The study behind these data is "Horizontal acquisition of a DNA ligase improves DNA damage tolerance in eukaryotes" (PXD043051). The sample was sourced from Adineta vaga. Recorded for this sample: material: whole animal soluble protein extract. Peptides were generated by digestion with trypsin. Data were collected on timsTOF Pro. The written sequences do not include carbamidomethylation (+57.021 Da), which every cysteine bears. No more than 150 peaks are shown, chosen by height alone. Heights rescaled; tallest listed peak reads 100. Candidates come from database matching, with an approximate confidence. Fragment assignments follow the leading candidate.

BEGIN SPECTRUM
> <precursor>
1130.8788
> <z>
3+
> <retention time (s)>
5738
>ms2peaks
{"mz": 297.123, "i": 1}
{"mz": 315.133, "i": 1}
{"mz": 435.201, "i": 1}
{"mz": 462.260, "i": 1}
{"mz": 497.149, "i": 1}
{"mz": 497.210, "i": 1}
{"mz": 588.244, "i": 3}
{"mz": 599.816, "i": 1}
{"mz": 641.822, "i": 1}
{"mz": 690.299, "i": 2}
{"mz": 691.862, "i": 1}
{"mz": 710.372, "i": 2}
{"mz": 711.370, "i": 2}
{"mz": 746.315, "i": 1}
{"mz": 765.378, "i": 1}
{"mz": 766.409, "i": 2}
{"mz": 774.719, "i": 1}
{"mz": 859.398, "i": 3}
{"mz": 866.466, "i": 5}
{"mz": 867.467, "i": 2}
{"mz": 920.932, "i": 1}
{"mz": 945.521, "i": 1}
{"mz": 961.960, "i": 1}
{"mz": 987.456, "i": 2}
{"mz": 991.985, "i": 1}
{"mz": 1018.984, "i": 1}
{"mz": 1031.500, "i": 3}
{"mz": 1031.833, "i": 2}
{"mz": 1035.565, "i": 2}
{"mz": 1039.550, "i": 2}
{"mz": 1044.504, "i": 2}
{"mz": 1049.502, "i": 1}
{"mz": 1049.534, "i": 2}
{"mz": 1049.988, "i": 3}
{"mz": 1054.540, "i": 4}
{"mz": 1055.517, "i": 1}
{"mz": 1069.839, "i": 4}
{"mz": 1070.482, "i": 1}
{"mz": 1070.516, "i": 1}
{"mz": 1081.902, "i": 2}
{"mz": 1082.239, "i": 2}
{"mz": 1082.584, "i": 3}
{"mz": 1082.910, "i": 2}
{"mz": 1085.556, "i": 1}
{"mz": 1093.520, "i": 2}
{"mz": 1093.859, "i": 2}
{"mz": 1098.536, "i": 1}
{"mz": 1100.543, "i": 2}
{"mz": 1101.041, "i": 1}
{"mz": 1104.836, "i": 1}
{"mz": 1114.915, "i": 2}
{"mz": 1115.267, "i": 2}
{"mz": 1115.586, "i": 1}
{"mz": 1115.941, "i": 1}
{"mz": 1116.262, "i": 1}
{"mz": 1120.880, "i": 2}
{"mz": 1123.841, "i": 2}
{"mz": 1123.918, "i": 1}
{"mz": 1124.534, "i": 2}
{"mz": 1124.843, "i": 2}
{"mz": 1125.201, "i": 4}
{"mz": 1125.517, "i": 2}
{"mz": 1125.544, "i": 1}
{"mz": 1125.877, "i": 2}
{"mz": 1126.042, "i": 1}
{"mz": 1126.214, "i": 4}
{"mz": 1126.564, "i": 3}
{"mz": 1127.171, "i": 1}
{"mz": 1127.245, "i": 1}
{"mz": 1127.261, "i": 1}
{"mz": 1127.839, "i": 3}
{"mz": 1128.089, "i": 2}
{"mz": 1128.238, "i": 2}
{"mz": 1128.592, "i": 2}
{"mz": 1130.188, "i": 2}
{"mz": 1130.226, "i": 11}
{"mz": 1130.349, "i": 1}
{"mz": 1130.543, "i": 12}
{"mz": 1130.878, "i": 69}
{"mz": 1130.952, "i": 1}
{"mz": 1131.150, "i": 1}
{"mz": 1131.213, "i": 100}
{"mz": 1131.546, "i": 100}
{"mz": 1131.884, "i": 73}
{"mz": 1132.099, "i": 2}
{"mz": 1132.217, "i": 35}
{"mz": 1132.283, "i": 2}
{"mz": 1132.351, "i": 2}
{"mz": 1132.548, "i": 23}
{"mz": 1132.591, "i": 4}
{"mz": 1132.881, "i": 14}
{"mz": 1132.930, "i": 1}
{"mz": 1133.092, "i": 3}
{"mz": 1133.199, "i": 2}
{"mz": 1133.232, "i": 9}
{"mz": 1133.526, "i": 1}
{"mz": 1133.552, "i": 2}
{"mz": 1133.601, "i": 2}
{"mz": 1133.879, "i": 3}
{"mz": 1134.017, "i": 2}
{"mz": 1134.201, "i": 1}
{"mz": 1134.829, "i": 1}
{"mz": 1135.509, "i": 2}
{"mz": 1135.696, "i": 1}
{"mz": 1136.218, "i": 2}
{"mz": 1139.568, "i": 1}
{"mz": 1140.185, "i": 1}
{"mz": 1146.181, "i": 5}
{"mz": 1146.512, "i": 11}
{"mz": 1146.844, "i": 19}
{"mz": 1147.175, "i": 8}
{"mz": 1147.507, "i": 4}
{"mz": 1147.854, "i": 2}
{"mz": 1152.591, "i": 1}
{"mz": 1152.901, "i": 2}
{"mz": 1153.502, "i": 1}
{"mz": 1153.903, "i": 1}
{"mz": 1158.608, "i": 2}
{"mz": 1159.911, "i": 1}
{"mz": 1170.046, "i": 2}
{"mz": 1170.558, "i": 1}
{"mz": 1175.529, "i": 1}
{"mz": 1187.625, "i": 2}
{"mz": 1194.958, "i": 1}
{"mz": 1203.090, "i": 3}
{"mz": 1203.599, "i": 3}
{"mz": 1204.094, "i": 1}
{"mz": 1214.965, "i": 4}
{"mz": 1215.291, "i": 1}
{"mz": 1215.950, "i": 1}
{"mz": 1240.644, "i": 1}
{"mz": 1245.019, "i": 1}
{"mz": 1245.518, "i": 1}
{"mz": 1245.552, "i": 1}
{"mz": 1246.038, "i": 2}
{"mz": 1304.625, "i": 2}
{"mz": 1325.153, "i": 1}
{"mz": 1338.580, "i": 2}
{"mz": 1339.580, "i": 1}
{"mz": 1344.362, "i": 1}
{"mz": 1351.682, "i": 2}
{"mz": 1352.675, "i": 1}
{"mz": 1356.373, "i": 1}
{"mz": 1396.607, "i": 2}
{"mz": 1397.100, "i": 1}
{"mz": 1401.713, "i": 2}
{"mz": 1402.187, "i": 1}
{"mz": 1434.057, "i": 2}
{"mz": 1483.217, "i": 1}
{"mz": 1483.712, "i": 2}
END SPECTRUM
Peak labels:
435.201	y3 +MER
920.932	y18++
1100.543	y21++ +LVF
1351.682	y26++
1402.187	y27++ +T
588.244	b5
746.315	b7 +TG
859.398	b8 +L
987.456	b9 +Q
1304.625	b12 +GFL
1125.201	precursor-NH3+++
1130.878	precursor+++
1101.041	y21++ isotope
1125.544	precursor-NH3+++ isotope
1125.877	precursor-NH3+++ 2nd isotope
1126.214	precursor-NH3+++ 3rd isotope
1131.213	precursor+++ isotope
1131.546	precursor+++ 2nd isotope
1131.884	precursor+++ 3rd isotope
Rank 1: IADQCTGLQGFLVFHSFGGGTGSGFTSLLMER - 0.45; else LADQCTGLQGFLVFHSFGGGTGSGFTSLLMER - 0.45